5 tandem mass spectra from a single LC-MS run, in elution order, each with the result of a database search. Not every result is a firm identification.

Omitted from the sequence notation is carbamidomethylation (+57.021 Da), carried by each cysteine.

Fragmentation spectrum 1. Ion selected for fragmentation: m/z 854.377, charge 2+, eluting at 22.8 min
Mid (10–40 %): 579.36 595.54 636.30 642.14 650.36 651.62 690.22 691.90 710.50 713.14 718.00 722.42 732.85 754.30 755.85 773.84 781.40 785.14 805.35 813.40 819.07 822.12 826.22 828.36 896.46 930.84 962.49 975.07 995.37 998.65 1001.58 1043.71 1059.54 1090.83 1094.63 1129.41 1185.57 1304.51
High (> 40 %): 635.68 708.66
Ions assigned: none made
Proposed sequence: unidentified

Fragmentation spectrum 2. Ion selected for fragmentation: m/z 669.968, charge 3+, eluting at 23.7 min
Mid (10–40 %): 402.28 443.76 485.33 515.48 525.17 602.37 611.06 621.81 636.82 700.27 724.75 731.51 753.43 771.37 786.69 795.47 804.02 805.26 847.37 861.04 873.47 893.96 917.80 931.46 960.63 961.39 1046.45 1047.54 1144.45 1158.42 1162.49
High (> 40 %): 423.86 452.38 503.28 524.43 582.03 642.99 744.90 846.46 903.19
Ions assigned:
y3 402.28
b9++ or y7++ 423.86
y8++ 452.38
y4-H2O 485.33
y4 503.28
y10++ 524.43
b11++ 525.17
y11++ or b13++ 582.03
y5 602.37
y13-H2O++ 636.82
b7-H2O 700.27
b16++ 753.43
b8-H2O 771.37
b17++ 804.02
y7 846.46
y7 isotope 847.37
b19++ 917.80
y9 960.63
b10 961.39
y10 1047.54
b13-H2O 1144.45
b13 or y11 1162.49
Proposed sequence: EGGKDACAGDSGGPM[+15.9949]VTLNR
Match confidence: strong, 90%
Modifications: oxidation on M15

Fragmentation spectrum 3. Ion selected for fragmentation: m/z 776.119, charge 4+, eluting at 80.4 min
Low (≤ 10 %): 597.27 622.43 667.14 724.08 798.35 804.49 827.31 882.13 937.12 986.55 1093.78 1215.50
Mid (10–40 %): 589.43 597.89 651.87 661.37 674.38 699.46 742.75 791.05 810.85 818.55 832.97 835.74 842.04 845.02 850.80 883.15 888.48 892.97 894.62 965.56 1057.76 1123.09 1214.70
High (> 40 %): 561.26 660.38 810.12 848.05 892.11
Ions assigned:
y5 561.26
b10++ 597.89
y12++ 660.38
y6 674.38
b21+++ 810.12
b14++ 835.74
b22+++ 848.05
b15-H2O++ 883.15
b15++ 892.11
b8 965.56
b18++ 1057.76
b21++ 1214.70
Proposed sequence: WSHPPSCIKTDCLSLPSFENAIPMGEK
Match confidence: strong, 90%
Modifications: only the fixed ones

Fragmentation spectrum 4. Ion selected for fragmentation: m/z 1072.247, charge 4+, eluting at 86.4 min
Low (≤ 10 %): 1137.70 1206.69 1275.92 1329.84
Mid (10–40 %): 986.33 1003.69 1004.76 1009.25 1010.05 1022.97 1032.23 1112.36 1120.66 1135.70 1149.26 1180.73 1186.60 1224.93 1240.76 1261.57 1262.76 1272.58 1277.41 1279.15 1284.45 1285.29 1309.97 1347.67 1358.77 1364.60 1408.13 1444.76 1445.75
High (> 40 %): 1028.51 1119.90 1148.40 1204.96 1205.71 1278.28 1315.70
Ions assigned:
y27+++ 1009.25
y28+++ 1028.51
y19++ 1119.90
y20++ 1148.40
b11-H2O 1186.60
b12 1261.57
b12 isotope 1262.76
y23++ 1284.45
y35+++ 1315.70
b13 1358.77
y24++ 1364.60
y25++ 1408.13
y12 1444.76
y12 isotope 1445.75
Proposed sequence: VDGALCMEKSLGPNSCSANGPGLYLIHGPNLYCYSDVEK
Match confidence: strong, 90%
Modifications: only the fixed ones

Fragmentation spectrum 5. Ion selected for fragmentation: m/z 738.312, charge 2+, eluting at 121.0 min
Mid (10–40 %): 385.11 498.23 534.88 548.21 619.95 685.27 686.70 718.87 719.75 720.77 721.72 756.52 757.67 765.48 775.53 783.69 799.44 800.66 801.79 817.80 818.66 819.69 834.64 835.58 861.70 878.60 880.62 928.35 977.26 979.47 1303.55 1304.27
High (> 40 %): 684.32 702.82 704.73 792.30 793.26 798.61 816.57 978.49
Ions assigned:
b3 385.11
b4 498.23
y5 548.21
b5 684.32
b5 isotope 685.27
y7 792.30
b7 928.35
y8 978.49
y8 isotope 979.47
b10 1303.55
Proposed sequence: [-17.0265]-QLCLWDEDPYPG
Match confidence: very strong, 99%
Modifications: cyclisation to pyroglutamate on the N-terminus

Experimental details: Taxon: Homo sapiens. Conditions of this sample: material: blood plasma, immunodepleted of 14 abundant proteins. Digest: trypsin. Note that the data were acquired on LTQ Orbitrap Elite with CID fragmentation. Fragments were measured at unit resolution, so match them within 0.5 m/z.